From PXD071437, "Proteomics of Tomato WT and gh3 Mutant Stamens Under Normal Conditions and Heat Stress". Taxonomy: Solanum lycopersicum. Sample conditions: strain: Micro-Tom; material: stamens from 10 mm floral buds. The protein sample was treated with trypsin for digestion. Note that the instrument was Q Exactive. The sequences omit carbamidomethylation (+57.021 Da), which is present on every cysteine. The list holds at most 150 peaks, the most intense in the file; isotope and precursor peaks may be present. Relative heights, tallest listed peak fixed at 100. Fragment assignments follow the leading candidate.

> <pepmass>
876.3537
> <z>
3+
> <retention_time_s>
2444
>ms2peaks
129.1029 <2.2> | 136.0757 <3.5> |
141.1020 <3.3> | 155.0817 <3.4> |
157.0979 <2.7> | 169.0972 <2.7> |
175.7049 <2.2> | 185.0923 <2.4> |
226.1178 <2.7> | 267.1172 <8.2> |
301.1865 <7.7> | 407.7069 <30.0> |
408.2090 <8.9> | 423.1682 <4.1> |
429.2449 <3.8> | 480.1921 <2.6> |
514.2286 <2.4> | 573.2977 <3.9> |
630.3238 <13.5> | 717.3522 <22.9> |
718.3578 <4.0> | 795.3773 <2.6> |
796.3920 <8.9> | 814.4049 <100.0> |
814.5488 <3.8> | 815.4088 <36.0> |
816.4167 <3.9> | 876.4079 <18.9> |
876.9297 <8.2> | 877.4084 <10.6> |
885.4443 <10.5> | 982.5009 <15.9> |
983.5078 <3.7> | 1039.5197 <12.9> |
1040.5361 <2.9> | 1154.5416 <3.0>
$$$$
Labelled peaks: 301.1865 = y3, 429.2449 = y5, 573.2977 = y7, 630.3238 = y8, 717.3522 = y9, 814.4049 = y10, 407.7069 = y10^2, 885.4443 = y11, 982.5009 = y12, 1039.5197 = y13, 1154.5416 = y14, 423.1682 = b3, 480.1921 = b4, 129.1029 = y1-H2O, 796.3920 = y10-H2O, 267.1172 = a2, 141.1020 = internal-PA-CO, 155.0817 = internal-GP, 157.0979 = internal-PS-CO, 169.0972 = internal-PA, 185.0923 = internal-PS, 226.1178 = internal-GPA, 136.0757 = imm. Y, 408.2090 = y10^2 iso1, 718.3578 = y9 iso1, 815.4088 = y10 iso1, 816.4167 = y10 iso2, 983.5078 = y12 iso1
Top hit: MYQGAGGDM[+15.9949]GADMGDDGPAPSGGSGAGPK
ID confidence: 0.45
Could also be: MYQGAGGDMGADM[+15.9949]GDDGPAPSGGSGAGPK, probability 0.45
Positional isomers that this scan does not fully resolve.
Source protein: Uncharacterized protein (LOC101247151, A0A3Q7HZV3)
Observed mass: 2626.039 Da